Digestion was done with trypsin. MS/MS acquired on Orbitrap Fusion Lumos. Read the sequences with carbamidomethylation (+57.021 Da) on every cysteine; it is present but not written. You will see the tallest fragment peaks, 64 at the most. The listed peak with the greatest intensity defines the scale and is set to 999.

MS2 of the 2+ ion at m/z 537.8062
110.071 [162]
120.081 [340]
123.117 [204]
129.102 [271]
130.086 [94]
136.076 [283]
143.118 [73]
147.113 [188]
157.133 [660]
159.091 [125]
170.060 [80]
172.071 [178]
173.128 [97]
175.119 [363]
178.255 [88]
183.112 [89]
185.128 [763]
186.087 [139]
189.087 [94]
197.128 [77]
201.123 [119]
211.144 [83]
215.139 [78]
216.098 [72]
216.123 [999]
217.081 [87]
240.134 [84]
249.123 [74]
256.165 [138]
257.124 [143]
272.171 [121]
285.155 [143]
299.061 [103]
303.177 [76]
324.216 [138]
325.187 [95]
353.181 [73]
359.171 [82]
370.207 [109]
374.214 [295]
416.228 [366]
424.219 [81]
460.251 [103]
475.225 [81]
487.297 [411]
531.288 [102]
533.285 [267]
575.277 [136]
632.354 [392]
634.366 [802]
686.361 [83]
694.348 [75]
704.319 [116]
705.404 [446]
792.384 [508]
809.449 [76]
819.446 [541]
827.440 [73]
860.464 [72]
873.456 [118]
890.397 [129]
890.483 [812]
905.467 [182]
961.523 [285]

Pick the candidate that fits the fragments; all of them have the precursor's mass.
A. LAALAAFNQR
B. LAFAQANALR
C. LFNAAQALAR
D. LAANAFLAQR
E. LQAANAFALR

Answer: D
The matched b and y ions number 7 for A, 5 for B, 2 for C, 12 for D and 2 for E.

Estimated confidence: secure, 99%
What each peak is:
imm(F) 120.08
a2 157.13
y1 175.12
b2 185.13
int. AN 186.09
b3 256.17
int. AAN 257.12
y2 303.18
b4-NH3 353.18
b4 370.21
y3 374.21
b5-NH3 424.22
int. FLAQ 460.25
y4 487.30
y5 634.37
y6 705.40
y7 819.45
y8-NH3 873.46
y8 890.48
y9 961.52